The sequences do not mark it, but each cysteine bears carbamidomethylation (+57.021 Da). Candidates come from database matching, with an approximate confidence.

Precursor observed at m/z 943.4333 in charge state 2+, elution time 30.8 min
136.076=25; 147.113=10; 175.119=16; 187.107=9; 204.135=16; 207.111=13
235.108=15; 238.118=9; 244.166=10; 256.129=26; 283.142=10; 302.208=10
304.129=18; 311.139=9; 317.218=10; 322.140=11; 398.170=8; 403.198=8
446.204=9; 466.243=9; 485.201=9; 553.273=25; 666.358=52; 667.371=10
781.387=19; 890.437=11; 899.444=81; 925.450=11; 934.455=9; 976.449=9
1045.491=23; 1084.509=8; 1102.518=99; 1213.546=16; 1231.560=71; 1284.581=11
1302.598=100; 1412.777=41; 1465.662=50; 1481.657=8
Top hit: VSSFYAEGTYDLSYQR
Reliability: 0.99
Next best: none in contention
PTMs: none; Chemical formula: C85H120N20O29; Theoretical neutral mass: 1884.8530 Da; Intensity explained: 72%; Bond coverage: 11 of 15; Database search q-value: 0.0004; Observed mass: 1884.852 Da
Ions assigned:
136.076: Y immonium
175.119: y1
187.107: b2
207.111: int. SF-CO
235.108: int. SF
256.129: b3-H2O
283.142: int. FY-CO
304.129: int. SSF-H2O
311.139: int. FY
322.140: int. SSF
398.170: int. SFY
403.198: b4-H2O
466.243: y3
485.201: int. SSFY
553.273: y4
666.358: y5
781.387: y6
1045.491: y8
1084.509: y9-H2O
1102.518: y9
1213.546: y10-H2O
1231.560: y10
1284.581: y11-H2O
1302.598: y11
1465.662: y12

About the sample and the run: Sample from Ursus arctos arctos. Sample conditions: material: blood plasma (EDTA); extract: 50K MWCO filter permeate. enzyme=trypsin. Instrument: Q Exactive HF, HCD.